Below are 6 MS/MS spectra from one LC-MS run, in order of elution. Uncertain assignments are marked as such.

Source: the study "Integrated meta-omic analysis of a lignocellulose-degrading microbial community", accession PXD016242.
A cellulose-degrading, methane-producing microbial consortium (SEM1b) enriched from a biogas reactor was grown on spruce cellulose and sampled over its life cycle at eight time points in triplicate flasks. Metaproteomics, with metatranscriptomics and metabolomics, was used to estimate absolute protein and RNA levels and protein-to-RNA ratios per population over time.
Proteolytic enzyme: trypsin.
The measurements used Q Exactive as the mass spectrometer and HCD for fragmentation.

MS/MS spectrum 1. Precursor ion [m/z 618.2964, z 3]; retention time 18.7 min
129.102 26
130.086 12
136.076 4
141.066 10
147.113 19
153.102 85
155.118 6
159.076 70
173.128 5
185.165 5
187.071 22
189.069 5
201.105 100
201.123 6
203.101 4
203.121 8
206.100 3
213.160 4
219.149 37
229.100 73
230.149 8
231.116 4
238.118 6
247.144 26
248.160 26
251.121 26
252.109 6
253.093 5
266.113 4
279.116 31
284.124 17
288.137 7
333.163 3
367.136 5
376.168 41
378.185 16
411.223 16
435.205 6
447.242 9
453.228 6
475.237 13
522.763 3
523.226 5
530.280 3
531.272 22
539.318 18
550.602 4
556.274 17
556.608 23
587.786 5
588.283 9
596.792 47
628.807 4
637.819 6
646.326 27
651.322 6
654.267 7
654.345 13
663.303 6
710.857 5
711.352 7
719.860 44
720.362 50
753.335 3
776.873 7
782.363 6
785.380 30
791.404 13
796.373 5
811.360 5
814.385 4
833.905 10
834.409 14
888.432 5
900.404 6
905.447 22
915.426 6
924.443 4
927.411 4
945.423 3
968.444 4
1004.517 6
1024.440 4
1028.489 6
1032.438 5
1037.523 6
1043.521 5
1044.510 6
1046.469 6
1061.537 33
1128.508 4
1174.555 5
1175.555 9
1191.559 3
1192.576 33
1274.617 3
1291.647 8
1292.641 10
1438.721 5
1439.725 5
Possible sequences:
1. DAPMFVMGVNHDKYTK, probability 99%
Mods: none | Cleavages seen: 14 of 15
Matched peaks:
* 129.102 = y1-H2O
* 130.086 = y1-NH3
* 136.076 = imm. Y
* 147.113 = y1
* 159.076 = a2
* 187.071 = b2
* 189.069 = int MG
* 201.105 = int PM-CO
* 203.121 = int VM-CO
* 219.149 = int FV-CO
* 229.100 = int PM
* 230.149 = y2-H2O
* 231.116 = int VM
* 247.144 = int FV
* 248.160 = y2
* 251.121 = int MF-CO
* 252.109 = int NH
* 253.093 = int HD
* 266.113 = b3-H2O
* 279.116 = int MF
* 284.124 = b3
* 288.137 = int VMG
* 367.136 = int NHD
* 376.168 = int PMF
* 378.185 = int MFV
* 411.223 = y3
* 435.205 = int FVMG
* 453.228 = y7++
* 475.237 = int PMFV
* 522.763 = y9-NH3++
* 531.272 = y9++
* 539.318 = y4
* 556.274 = y14+++
* 556.608 = y14+++ iso1
* 587.786 = y10-H2O++
* 588.283 = y10-NH3++
* 596.792 = y10++
* 637.819 = y11-NH3++
* 646.326 = y11++
* 654.345 = y5
* 663.303 = int PMFVMG
* 710.857 = y12-H2O++
* 711.352 = y12-NH3++
* 719.860 = y12++
* 720.362 = y12++ iso1
* 776.873 = y13-NH3++
* 785.380 = y13++
* 791.404 = y6
* 833.905 = y14++
* 834.409 = y14++ iso1
* 905.447 = y7
* 1004.517 = y8
* 1043.521 = y9-H2O
* 1044.510 = y9-NH3
* 1061.537 = y9
* 1174.555 = y10-H2O
* 1175.555 = y10-NH3
* 1192.576 = y10
* 1274.617 = y11-NH3
* 1291.647 = y11
* 1292.641 = y11 iso1
* 1438.721 = y12
* 1439.725 = y12 iso1

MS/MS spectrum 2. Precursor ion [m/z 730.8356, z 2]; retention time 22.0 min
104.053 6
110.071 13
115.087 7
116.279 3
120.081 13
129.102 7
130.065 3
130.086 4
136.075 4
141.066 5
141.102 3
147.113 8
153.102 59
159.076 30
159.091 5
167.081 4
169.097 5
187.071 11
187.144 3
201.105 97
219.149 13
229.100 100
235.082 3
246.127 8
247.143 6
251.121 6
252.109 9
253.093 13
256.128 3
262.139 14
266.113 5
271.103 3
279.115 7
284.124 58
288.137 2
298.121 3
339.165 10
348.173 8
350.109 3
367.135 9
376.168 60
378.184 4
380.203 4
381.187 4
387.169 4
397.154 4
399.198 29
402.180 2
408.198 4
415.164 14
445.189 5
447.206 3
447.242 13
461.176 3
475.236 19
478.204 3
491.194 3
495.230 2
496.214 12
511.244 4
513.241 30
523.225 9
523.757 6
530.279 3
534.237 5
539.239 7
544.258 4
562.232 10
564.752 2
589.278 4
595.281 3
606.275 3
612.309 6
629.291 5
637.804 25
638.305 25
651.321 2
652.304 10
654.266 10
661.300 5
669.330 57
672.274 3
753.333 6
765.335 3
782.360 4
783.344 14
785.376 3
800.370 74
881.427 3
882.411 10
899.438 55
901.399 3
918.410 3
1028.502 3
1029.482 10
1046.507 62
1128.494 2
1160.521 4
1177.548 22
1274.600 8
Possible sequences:
1. DAPMFVMGVNHDK, probability 99%
Mods: none | Cleavages seen: 11 of 12
Matched peaks:
* 104.053 = imm. M
* 110.071 = imm. H
* 120.081 = imm. F
* 129.102 = y1-H2O
* 130.086 = y1-NH3
* 141.102 = int AP-CO
* 147.113 = y1
* 159.076 = a2
* 169.097 = int AP
* 187.071 = b2
* 201.105 = int PM-CO
* 219.149 = int FV-CO
* 229.100 = int PM
* 247.143 = int FV
* 251.121 = int MF-CO
* 252.109 = int NH
* 253.093 = int HD
* 256.128 = a3
* 262.139 = y2
* 266.113 = b3-H2O
* 279.115 = int MF
* 284.124 = b3
* 288.137 = int VMG
* 367.135 = int NHD
* 376.168 = int PMF
* 378.184 = int MFV
* 381.187 = y3-H2O
* 387.169 = a4
* 397.154 = b4-H2O
* 399.198 = y3
* 402.180 = int MGVN
* 408.198 = int GVNH
* 415.164 = b4
* 447.206 = int APMF
* 475.236 = int PMFV
* 495.230 = y4-H2O
* 496.214 = y4-NH3
* 513.241 = y4
* 523.757 = y9++
* 534.237 = a5
* 562.232 = b5
* 589.278 = y10++
* 595.281 = y5-NH3
* 606.275 = int PMFVM
* 612.309 = y5
* 629.291 = y11-NH3++
* 637.804 = y11++
* 638.305 = y11++ iso1
* 651.321 = y6-H2O
* 652.304 = y6-NH3
* 661.300 = b6
* 669.330 = y6
* 782.360 = y7-H2O
* 783.344 = y7-NH3
* 800.370 = y7
* 881.427 = y8-H2O
* 882.411 = y8-NH3
* 899.438 = y8
* 1028.502 = y9-H2O
* 1029.482 = y9-NH3
* 1046.507 = y9
* 1160.521 = y10-NH3
* 1177.548 = y10
* 1274.600 = y11

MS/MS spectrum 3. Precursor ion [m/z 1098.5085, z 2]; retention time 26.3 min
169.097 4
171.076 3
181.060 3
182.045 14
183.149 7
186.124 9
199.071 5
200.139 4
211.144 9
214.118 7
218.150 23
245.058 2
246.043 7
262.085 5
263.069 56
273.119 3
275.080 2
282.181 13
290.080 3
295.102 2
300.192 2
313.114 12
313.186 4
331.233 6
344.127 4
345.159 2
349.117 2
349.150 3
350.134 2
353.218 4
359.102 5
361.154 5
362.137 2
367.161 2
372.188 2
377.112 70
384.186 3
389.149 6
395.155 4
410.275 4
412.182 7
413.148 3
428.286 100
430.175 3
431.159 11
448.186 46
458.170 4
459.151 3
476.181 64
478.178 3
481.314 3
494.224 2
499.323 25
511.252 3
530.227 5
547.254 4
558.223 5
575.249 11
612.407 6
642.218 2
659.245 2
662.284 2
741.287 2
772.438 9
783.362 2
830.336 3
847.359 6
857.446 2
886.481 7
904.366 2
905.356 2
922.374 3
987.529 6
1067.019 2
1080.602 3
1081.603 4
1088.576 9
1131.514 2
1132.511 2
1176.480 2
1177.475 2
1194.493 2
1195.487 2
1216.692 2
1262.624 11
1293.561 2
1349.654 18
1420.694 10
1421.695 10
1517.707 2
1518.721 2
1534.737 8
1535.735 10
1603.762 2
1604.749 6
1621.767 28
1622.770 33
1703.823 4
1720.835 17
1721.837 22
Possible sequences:
1. DM[+15.9949]NVISNASC[+57.0215]TTNC[+57.0215]LAPIAK, probability 75%
2. another sequence or form, probability 25%
Matched peaks:
* 169.097 = int AP
* 183.149 = int PI-CO
* 186.124 = int NV-CO
* 199.071 = b2-CH4SO
* 200.139 = y2-H2O
* 211.144 = int PI
* 214.118 = int NV
* 218.150 = y2
* 245.058 = b2-H2O
* 262.085 = int M[+15.9949]N
* 263.069 = b2
* 273.119 = int SNA
* 275.080 = int NC[+57.0215]
* 282.181 = int LAP
* 300.192 = int VIS
* 313.114 = b3-CH4SO
* 331.233 = y3
* 345.159 = int C[+57.0215]LA
* 349.117 = a3
* 353.218 = int APIA
* 359.102 = b3-H2O
* 361.154 = int M[+15.9949]NV
* 377.112 = b3
* 410.275 = y4-H2O
* 412.182 = b4-CH4SO
* 428.286 = y4
* 448.186 = a4
* 458.170 = b4-H2O
* 459.151 = b4-NH3
* 476.181 = b4
* 499.323 = y5
* 612.407 = y6
* 772.438 = y7
* 886.481 = y8
* 987.529 = y9
* 1088.576 = y10
* 1720.835 = y16
* 1721.837 = y16 iso1

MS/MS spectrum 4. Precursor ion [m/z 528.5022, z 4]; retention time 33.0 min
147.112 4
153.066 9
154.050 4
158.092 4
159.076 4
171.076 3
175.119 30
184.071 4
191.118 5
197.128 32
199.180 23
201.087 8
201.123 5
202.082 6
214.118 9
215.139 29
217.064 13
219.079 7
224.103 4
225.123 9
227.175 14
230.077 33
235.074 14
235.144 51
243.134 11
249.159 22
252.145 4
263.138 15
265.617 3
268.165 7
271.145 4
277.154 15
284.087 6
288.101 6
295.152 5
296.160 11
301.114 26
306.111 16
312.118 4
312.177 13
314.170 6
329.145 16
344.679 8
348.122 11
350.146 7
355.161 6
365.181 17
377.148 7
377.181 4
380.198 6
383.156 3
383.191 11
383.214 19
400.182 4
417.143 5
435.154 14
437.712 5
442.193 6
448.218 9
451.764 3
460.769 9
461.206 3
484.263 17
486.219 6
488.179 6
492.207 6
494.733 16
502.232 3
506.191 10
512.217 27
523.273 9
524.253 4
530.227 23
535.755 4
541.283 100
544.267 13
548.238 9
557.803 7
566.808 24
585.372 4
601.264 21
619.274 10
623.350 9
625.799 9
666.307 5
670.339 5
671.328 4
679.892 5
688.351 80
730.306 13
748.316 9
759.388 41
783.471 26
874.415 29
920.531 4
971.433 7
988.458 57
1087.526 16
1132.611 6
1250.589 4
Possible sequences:
1. ELASM[+15.9949]AEIYVNDAFGTAHR, probability 99%
Mods: oxidation on M5 | Cleavages seen: 16 of 18
Matched peaks:
* 158.092 = y1-NH3
* 159.076 = int AS
* 175.119 = y1
* 201.087 = int AE
* 202.082 = int ND-CO
* 214.118 = int VN
* 215.139 = a2
* 217.064 = int SM[+15.9949]-H2O
* 219.079 = int M[+15.9949]A
* 225.123 = b2-H2O
* 230.077 = int ND
* 235.074 = int SM[+15.9949]
* 235.144 = int YV-CO
* 243.134 = b2
* 249.159 = int IY-CO
* 263.138 = int YV
* 271.145 = y5++
* 277.154 = int IY
* 288.101 = int ASM[+15.9949]-H2O
* 295.152 = y2-NH3
* 296.160 = b3-H2O
* 301.114 = int NDA
* 306.111 = int ASM[+15.9949]
* 312.177 = y2
* 314.170 = b3
* 329.145 = int VND
* 344.679 = y6++
* 348.122 = int M[+15.9949]AE
* 377.148 = int ASM[+15.9949]A
* 377.181 = int YVN
* 380.198 = y7++
* 383.191 = b4-H2O
* 383.214 = y3
* 400.182 = int VNDA
* 435.154 = int SM[+15.9949]AE
* 437.712 = y8++
* 461.206 = int M[+15.9949]AEI
* 484.263 = y4
* 486.219 = y9-NH3++
* 492.207 = int YVND
* 494.733 = y9++
* 523.273 = y5-H2O
* 530.227 = b5-H2O
* 535.755 = y10-NH3++
* 541.283 = y5
* 544.267 = y10++
* 548.238 = b5
* 601.264 = b6-H2O
* 619.274 = b6
* 625.799 = y11++
* 670.339 = y6-H2O
* 671.328 = y6-NH3
* 688.351 = y6
* 730.306 = b7-H2O
* 748.316 = b7
* 759.388 = y7
* 874.415 = y8
* 971.433 = y9-NH3
* 988.458 = y9
* 1087.526 = y10
* 1250.589 = y11
Likely also present: ILILPDHPTPLSLR, charge 3, m/z 528.99; its peaks: b2 227.175, y5 585.372, y7 783.471, y8 920.531, y10 1132.611

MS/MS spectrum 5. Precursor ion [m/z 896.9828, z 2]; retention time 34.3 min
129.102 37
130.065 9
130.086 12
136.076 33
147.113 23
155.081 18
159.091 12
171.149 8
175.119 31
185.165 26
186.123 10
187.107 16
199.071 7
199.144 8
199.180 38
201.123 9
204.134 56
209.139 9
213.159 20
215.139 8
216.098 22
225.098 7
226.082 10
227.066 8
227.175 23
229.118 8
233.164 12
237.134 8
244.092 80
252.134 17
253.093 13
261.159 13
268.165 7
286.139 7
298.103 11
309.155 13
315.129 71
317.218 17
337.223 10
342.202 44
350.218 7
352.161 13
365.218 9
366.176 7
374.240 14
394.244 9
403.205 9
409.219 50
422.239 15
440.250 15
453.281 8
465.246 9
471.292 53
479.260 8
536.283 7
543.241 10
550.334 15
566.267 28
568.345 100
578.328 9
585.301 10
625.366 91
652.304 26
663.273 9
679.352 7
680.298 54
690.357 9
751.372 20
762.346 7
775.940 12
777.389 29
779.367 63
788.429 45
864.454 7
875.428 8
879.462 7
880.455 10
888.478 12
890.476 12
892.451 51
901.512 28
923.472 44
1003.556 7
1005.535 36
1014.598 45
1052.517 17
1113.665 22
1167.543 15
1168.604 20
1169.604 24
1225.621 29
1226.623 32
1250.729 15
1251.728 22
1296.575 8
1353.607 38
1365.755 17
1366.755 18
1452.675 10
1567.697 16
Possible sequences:
1. NEALDHVLLYGPPGLGK, probability 99%
Mods: none | Cleavages seen: 15 of 16
Matched peaks:
* 129.102 = y1-H2O
* 130.086 = y1-NH3
* 136.076 = imm. Y
* 147.113 = y1
* 155.081 = int GP
* 185.165 = int VL-CO
* 186.123 = y2-H2O
* 187.107 = y2-NH3
* 199.180 = int LL-CO
* 201.123 = int LD-CO
* 204.134 = y2
* 209.139 = int HV-CO
* 213.159 = int VL
* 216.098 = a2
* 225.098 = int DH-CO
* 226.082 = b2-H2O
* 227.066 = b2-NH3
* 227.175 = int LL
* 229.118 = int LD
* 237.134 = int HV
* 244.092 = b2
* 252.134 = int GPP
* 253.093 = int DH
* 268.165 = int PGL
* 298.103 = b3-NH3
* 309.155 = int GPPG
* 315.129 = b3
* 317.218 = y3
* 350.218 = int HVL
* 352.161 = int DHV
* 365.218 = int PPGL
* 366.176 = int LDH
* 374.240 = y4
* 422.239 = int PPGLG
* 465.246 = int LDHV
* 471.292 = y5
* 543.241 = b5
* 568.345 = y6
* 625.366 = y7
* 652.304 = a6
* 663.273 = b6-NH3
* 680.298 = b6
* 751.372 = a7
* 762.346 = b7-NH3
* 779.367 = b7
* 788.429 = y8
* 864.454 = a8
* 875.428 = b8-NH3
* 892.451 = b8
* 901.512 = y9
* 1005.535 = b9
* 1014.598 = y10
* 1113.665 = y11
* 1168.604 = b10
* 1169.604 = b10 iso1
* 1225.621 = b11
* 1226.623 = b11 iso1
* 1250.729 = y12
* 1251.728 = y12 iso1
* 1365.755 = y13
* 1366.755 = y13 iso1

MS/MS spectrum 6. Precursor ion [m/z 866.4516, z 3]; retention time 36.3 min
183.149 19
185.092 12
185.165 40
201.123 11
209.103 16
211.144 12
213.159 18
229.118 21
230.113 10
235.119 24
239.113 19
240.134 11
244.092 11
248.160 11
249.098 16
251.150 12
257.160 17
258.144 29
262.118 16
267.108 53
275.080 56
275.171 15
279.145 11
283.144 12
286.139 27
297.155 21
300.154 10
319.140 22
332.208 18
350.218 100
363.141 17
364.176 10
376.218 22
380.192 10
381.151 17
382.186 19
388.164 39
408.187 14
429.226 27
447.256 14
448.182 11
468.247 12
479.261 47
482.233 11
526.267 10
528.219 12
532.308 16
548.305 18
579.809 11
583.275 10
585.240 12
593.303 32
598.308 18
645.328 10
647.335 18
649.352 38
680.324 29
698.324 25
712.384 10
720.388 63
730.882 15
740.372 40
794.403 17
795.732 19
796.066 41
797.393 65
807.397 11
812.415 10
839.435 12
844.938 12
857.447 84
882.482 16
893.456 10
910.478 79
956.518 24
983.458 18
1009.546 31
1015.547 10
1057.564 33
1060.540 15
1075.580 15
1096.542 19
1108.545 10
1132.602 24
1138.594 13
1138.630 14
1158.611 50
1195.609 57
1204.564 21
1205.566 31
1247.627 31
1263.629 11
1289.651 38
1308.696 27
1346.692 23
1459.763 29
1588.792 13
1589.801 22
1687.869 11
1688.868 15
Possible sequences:
1. VIHENFGIVEGLMTTVHATTATQK, probability 99%
Mods: none | Cleavages seen: 21 of 23
Matched peaks:
* 185.165 = a2
* 201.123 = int TV
* 209.103 = int HA
* 213.159 = b2
* 229.118 = int VE
* 230.113 = int TQ
* 239.113 = int HE-CO
* 240.134 = b4++
* 244.092 = int EN
* 249.098 = int HE-H2O
* 251.150 = int IH
* 257.160 = y2-H2O
* 258.144 = y2-NH3
* 262.118 = int NF
* 267.108 = int HE
* 275.171 = y2
* 286.139 = int VEG
* 297.155 = b5++
* 300.154 = int EGL
* 319.140 = int NFG
* 332.208 = b3-H2O
* 350.218 = b3
* 363.141 = int HEN-H2O
* 376.218 = y3
* 380.192 = int IHE
* 381.151 = int HEN
* 429.226 = y8++
* 447.256 = y4
* 448.182 = int ENFG
* 479.261 = b4
* 528.219 = int HENF
* 548.305 = y5
* 579.809 = y11++
* 593.303 = b5
* 598.308 = b11++
* 645.328 = y12++
* 649.352 = y6
* 720.388 = y7
* 740.372 = b6
* 795.732 = y22+++
* 796.066 = y22+++ iso1
* 797.393 = b7
* 812.415 = b15-H2O++
* 839.435 = y8-H2O
* 857.447 = y8
* 882.482 = a8
* 893.456 = b8-NH3
* 910.478 = b8
* 956.518 = y9
* 1009.546 = b9
* 1057.564 = y10
* 1138.594 = b10
* 1158.611 = y11
* 1195.609 = b11
* 1289.651 = y12
* 1308.696 = b12
* 1459.763 = y14
* 1588.792 = y15
* 1589.801 = y15 iso1
* 1687.869 = y16
* 1688.868 = y16 iso1
Likely also present: NC[+57.0215]IVDGPLAFDNAISK, charge 2, m/z 867.43; its peaks: b2 275.080, b3 388.164, y5 532.308, y6 647.335, y7 794.403, y10 1075.580, y11 1132.602, y12 1247.627, y13 1346.692